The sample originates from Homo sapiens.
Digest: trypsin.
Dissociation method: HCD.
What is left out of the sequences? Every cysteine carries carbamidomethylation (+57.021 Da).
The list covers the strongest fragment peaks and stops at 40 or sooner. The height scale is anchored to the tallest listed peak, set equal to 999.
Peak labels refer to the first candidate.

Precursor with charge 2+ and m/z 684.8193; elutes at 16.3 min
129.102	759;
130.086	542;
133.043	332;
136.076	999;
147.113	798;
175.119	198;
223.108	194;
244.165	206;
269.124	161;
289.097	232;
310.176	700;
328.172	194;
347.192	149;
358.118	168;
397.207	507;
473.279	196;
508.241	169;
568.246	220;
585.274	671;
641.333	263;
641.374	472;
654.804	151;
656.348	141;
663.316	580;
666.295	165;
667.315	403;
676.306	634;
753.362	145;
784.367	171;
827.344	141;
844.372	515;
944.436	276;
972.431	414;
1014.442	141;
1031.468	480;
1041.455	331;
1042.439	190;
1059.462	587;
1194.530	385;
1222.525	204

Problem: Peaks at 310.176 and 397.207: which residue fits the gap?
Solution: The spacing of 87.031 matches serine (S), whose residue mass is 87.032.

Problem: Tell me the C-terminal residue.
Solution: K, that is, lysine.

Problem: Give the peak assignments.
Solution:
| m/z | ion |
|---|---|
| 136.076 | imm. Y |
| 147.113 | y1 |
| 129.102 | y1-H2O |
| 310.176 | y2 |
| 585.274 | b4 |
| 676.306 | precursor-NH3++ |
| 1059.462 | b8 |
| 130.086 | y1-NH3 |
| 844.372 | b6 |
| 397.207 | y3 |
| 1031.468 | a8 |
| 972.431 | b7 |
| 667.315 | b5-NH3 |
| 1194.530 | a9 |
| 133.043 | imm. C(cam) |
| 944.436 | a7 |
| 289.097 | internal CQ |
| 568.246 | b4-NH3 |
| 1222.525 | b9 |
| 328.172 | b2 |
| 1042.439 | b8-NH3 |
| 784.367 | y6 |
| 508.241 | y4-NH3 |
| 827.344 | b6-NH3 |

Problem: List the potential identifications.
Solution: (carb)-QRQEVCQSYK
Posterior probability: 99%
Alternatives: none

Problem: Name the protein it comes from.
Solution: Annexin A6 (ANXA6, P08133), residues 54 to 63.